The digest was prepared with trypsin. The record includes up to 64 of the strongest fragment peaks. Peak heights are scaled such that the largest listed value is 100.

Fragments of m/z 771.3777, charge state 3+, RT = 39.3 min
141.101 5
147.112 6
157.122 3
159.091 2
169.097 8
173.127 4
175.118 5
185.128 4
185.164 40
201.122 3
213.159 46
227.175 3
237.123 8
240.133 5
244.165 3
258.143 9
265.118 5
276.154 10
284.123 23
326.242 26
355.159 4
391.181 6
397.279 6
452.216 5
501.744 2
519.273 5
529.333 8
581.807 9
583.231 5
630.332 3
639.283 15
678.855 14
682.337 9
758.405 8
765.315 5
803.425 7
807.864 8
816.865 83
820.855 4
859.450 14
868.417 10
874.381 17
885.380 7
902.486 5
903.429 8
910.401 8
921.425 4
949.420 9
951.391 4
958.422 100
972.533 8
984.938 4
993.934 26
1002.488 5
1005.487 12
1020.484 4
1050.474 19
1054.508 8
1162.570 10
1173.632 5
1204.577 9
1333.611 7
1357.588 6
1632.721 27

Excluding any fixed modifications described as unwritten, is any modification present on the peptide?
No modification to report.

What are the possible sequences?
VILAPADPSDEAQHWYKDEK
Assignment confidence: 0.99

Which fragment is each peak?
int AP-CO at 141.101; y1 at 147.112; imm. W at 159.091; int AP at 169.097; int LA at 185.128; a2 at 185.164; b2 at 213.159; int IL at 227.175; int APA at 240.133; y2-H2O at 258.143; y2 at 276.154; int PAD at 284.123; b3 at 326.242; int APAD at 355.159; y3 at 391.181; b4 at 397.279; y4 at 519.273; int PADPSD at 583.231; y5 at 682.337; y13-H2O 2+ at 807.864; y13 2+ at 816.865; y6 at 868.417; y14 2+ at 874.381; y16-H2O 2+ at 949.420; y16 2+ at 958.422; y17-H2O 2+ at 984.938; y17 2+ at 993.934; y18 2+ at 1050.474; y9 at 1204.577; y10 at 1333.611; y13 at 1632.721

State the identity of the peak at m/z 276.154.
The annotation at m/z 276.154 is y2, which stands for the last 2 residues (EK), charge 1+.

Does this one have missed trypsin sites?
Number missed: 1, directly after K17.

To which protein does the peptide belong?
Ricin B-like lectin EULS3 (EULS3, Q945P1), residues 188 to 207; it is shared, with other genes numbering 2.

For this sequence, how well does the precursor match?
The expected m/z is 771.3780, making the error -0.3 ppm.